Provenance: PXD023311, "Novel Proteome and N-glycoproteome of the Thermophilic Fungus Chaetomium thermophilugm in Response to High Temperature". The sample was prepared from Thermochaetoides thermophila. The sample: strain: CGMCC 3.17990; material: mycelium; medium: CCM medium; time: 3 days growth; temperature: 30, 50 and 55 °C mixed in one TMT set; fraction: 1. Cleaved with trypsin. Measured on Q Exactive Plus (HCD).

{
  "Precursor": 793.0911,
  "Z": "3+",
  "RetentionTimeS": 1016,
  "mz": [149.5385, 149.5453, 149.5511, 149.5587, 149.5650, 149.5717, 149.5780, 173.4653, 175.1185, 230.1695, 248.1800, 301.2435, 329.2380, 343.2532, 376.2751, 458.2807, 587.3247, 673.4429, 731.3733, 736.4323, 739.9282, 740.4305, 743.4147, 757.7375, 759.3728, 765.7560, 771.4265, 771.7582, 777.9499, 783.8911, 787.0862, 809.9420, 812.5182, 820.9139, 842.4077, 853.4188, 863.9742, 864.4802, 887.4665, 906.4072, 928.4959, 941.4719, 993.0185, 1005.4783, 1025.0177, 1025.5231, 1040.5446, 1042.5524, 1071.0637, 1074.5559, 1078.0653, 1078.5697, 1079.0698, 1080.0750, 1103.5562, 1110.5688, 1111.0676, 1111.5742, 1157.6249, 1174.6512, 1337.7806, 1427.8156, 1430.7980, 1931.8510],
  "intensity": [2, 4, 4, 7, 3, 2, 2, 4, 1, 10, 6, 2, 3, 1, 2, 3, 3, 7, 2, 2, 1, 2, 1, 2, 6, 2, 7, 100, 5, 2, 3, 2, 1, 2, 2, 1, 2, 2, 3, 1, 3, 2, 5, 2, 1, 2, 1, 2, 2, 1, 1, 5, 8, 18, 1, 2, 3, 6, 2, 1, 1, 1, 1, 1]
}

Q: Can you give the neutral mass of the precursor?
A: 2376.251 Da, i.e. (m/z − 1.00728) × 3.

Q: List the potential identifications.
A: (tmt)-VEEGDM(ox)VVVGQC(cam)RPLSK(tmt) [99%]

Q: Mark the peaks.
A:
y1	376.2751
y4	673.4429
y8	1174.6512
y11^2	736.4323
y16^2	1025.0177
b1	329.2380
b2	458.2807
b3	587.3247
b5	759.3728
b6	906.4072
b7	1005.4783
y5-17	812.5182
y8-17	1157.6249
y14-17^2	887.4665
y16-64^2	993.0185
b6-64	842.4077
b7-64	941.4719
b8-64	1040.5446
a1	301.2435
a5	731.3733
p-64^3	771.7582
p-18^3	787.0862
whole tag	230.1695
y16^2 13C	1025.5231

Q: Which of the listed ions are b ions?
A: b1, b2, b3, b5, b6 and b7.

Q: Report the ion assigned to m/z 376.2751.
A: For m/z 376.2751, the assignment is y1: the last residue (K), charge 1+.